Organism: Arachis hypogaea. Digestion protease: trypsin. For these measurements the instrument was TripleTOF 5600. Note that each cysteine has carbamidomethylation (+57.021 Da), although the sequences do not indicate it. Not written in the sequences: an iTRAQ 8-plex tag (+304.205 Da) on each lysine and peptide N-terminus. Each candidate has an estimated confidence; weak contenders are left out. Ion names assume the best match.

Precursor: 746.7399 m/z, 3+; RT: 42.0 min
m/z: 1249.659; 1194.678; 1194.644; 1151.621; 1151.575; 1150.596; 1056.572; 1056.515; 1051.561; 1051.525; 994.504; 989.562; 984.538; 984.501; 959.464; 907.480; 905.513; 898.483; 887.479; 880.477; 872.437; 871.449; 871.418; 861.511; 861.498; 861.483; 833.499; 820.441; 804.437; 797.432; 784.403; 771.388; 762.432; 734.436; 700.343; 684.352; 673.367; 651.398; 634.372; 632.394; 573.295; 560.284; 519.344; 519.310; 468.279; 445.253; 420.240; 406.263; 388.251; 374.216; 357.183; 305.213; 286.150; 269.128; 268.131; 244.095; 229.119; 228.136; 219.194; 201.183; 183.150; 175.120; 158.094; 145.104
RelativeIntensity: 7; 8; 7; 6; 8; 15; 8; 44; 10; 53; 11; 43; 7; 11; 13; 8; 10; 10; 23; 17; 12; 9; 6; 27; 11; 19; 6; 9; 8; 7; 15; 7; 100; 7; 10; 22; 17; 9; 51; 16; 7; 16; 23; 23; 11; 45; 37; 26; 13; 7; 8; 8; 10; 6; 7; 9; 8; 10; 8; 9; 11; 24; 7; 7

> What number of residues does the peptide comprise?
Number of residues: 18.

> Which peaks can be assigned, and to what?
175.120: y1 +R
374.216: y3 +AQ
445.253: y4 +A
560.284: y5 +D
673.367: y6 +L
820.441: y7 +F
907.480: y8 +S
994.504: y9 +S
1051.525: y10 +G
1150.596: y11 +V
1249.659: y12 +V
406.263: b1 +T
519.344: b2 +I
634.372: b3 +D
762.432: b4 +Q
861.498: b5 +V
989.562: b6 +Q
158.094: y1-NH3
286.150: y2-NH3
357.183: y3-NH3
734.436: a4
228.136: int. QV
229.119: int. ID
244.095: int. DQ
305.213: cleaved tag

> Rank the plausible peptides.
1. TIDQVQVVGSSFLDAAQR (very strong)

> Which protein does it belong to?
Rhodanese domain-containing protein (Ahy_A01g000286, A0A445EJR8), residues 89 to 106; the same sequence is also encoded elsewhere (other genes: 1).

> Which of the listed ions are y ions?
y1, y3, y4, y5, y6, y7, y8, y9, y10, y11 and y12.

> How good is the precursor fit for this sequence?
We calculate m/z 746.7392, so the error is +0.9 ppm.